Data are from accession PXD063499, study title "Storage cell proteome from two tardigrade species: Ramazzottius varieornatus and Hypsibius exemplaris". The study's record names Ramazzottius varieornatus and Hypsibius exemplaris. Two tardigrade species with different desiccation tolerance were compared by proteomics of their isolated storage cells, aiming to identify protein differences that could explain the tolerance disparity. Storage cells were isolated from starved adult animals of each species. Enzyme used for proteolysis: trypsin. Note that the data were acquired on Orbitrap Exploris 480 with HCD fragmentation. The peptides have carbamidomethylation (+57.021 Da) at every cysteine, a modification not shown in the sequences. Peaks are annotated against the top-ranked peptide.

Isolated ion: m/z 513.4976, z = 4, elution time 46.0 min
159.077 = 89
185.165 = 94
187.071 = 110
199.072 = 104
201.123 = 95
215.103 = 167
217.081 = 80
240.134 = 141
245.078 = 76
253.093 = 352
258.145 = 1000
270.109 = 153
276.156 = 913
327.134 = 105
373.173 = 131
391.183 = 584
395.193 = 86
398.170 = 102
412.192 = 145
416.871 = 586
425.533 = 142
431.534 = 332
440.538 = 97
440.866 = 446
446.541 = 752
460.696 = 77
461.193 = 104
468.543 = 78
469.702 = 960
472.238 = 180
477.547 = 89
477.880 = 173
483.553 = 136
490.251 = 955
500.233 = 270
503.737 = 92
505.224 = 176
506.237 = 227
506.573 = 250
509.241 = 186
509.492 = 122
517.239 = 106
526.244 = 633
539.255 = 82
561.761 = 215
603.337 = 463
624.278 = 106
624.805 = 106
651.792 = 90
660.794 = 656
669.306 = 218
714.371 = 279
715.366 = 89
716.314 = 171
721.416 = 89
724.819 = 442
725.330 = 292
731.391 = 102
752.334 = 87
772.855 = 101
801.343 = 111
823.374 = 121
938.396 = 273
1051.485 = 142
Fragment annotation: 276.156 y2 +EK | 391.183 y3 +D | 490.251 y4 +V | 603.337 y5 +L | 731.391 y6 +Q | 253.093 b2 +HD | 624.278 b6 | 752.334 b7 +Q | 823.374 b8 +A | 412.192 b8^2+ | 938.396 b9 +D | 469.702 b9^2+ | 1051.485 b10 +L | 526.244 b10^2+ | 561.761 b11^2+ +A | 660.794 b13^2+ +T[-18.0106]D | 440.866 b13^3+ | 724.819 b14^2+ +Q | 483.553 b14^3+ | 258.145 y2-18 | 373.173 y3-18 | 472.238 y4-18 | 714.371 y6-17 | 460.696 b9-18^2+ | 461.193 b9-17^2+ | 517.239 b10-18^2+ | 651.792 b13-18^2+ | 716.314 b14-17^2+ | 772.855 b15-17^2+ | 509.241 precursor-17^4+ | 159.077 int(GE-28) | 187.071 int(GE) | 199.072 int(T[-18.0106]D) | 215.103 int(VD) | 217.081 int(DE-28) | 245.078 int(DE) | 270.109 int(AT[-18.0106]D) | 398.170 int(AT[-18.0106]DQ) | 509.492 precursor-17^4+ M+1
Suggested sequence: HDGKGEQADLAT[-18.0106]DQLVDEK
Assignment confidence: 60%
Close rivals: HDGKGEQADLATD[-18.0106]QLVDEK - 30%
These differ only in where the modification sits.
Species: Ramazzottius varieornatus
Neutral mass: 2049.961 Da